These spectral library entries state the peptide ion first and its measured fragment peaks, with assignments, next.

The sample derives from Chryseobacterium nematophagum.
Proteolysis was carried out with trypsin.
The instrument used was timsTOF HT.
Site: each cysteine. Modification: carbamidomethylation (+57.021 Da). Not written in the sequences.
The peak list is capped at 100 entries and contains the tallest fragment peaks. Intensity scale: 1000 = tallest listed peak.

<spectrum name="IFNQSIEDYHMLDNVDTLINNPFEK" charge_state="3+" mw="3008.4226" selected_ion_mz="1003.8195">
<x>503.261 520.274 520.284 572.285 583.321 590.289 634.325 635.341 653.359 690.307 703.383 747.332 748.359 748.367 827.425 832.426 861.442 861.468 867.440 889.448 906.408 911.419 938.459 960.785 969.440 973.452 975.527 996.818 997.847 999.141 1030.989 1054.003 1075.573 1089.517 1154.030 1159.524 1173.255 1189.083 1190.607 1193.581 1201.558 1210.578 1245.082 1288.593 1325.727 1358.122 1375.156 1376.645 1399.049 1491.694 1606.719 1720.774 1817.934 1819.833 1889.827 1934.855 2005.488 2009.364 2017.888 2019.846 2035.924 2063.959 2122.017 2130.961 2147.993 2262.079 2307.066 2358.323 2373.185 2418.207 2489.161 2491.166 2507.168 2508.221 2509.187 2584.218 2590.194 2618.219 2635.208 2635.250 2641.451 2641.494 2690.287 2712.296 2731.263 2731.277 2749.277 2765.569 2779.410 2798.401 2896.347 2921.592 2989.506 2991.427 2991.627 3007.514 3009.202 3012.696 3013.536 3014.445</x>
<relInt>211 169 81 84 122 161 189 63 143 67 76 73 264 178 113 104 389 69 67 65 66 229 85 104 95 64 84 61 122 72 106 72 96 161 145 77 68 71 243 69 92 258 120 66 142 68 165 140 61 145 177 144 89 365 74 123 128 105 267 120 142 78 106 153 210 111 346 97 69 83 139 176 692 127 266 61 76 156 155 135 64 62 118 84 271 166 464 101 96 72 250 120 149 1000 141 870 106 106 292 524</relInt>
<ann>"b4" "y4" "" "b5-18" "" "b5" "y5" "" "" "" "b6" "" "y6" "" "" "b7" "y7" "" "" "" "" "" "" "" "" "" "" "" "" "" "" "" "y9" "y18(2+)" "y19(2+)" "" "" "" "y10" "" "y20-18(2+)" "y20(2+)" "y21-18(2+)" "" "" "" "y23(2+)" "" "" "b12" "b13" "b14" "" "b15" "" "b16" "" "" "b17-18" "" "b17" "" "" "b18-18" "" "b19" "y19" "" "" "" "y21-18" "" "y21" "" "" "" "" "y22-17" "" "y22" "" "" "" "" "y23-18" "" "y23" "" "" "" "y24" "" "" "" "" "" "" "" "" ""</ann>
</spectrum>
Confidence: very strong

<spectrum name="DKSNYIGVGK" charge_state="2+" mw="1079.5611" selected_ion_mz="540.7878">
<x>227.105 244.123 279.114 341.148 360.222 361.194 361.233 365.144 366.143 370.280 371.203 372.153 375.169 386.211 390.234 393.190 400.206 405.249 418.229 419.195 424.217 426.214 434.247 441.177 441.200 445.207 469.283 473.311 475.267 476.216 483.273 484.221 488.263 488.765 489.749 491.749 497.868 503.272 504.758 507.259 522.786 527.293 531.774 531.789 532.716 535.249 535.258 535.621 542.778 544.278 548.290 561.991 562.279 573.228 580.271 592.242 592.320 600.317 606.324 608.266 615.311 617.296 630.426 634.321 636.365 636.381 638.374 673.321 675.355 676.325 685.402 686.318 691.340 713.851 732.406 738.379 743.326 744.403 750.389 750.415 762.410 778.357 803.461 819.433 820.418 822.344 832.424 837.444 839.460 849.432 849.445 853.338 859.436 877.444 881.383 916.442 955.478 978.512 1063.564 1080.569</x>
<relInt>41 44 42 56 266 57 37 92 55 38 47 37 56 62 37 35 41 38 38 39 42 39 43 37 37 76 39 158 43 75 253 42 82 83 38 39 45 37 49 46 53 56 40 91 44 102 69 51 42 36 38 39 94 37 89 41 45 37 36 100 81 49 48 102 123 46 55 78 50 70 37 53 56 40 143 46 45 39 37 134 48 121 50 96 63 47 52 1000 65 107 68 62 69 146 39 60 64 40 151 989</relInt>
<ann>"b2-17" "" "" "" "y4" "" "" "int SNY" "" "" "" "" "" "" "" "" "" "" "" "" "" "" "" "" "" "b4" "" "y5" "" "" "y9(2+)" "" "" "" "" "" "" "" "" "" "" "" "" "precursor-18(2+)" "" "" "" "" "" "" "" "" "" "" "a5" "" "" "" "" "b5" "" "" "" "" "y6" "" "" "" "" "" "" "" "" "" "" "" "" "" "" "y7" "" "" "" "y8-18" "y8-17" "" "" "y8" "" "" "a8" "" "b8-18" "b8" "" "b9-18" "" "" "" "precursor"</ann>
</spectrum>
Confidence: very strong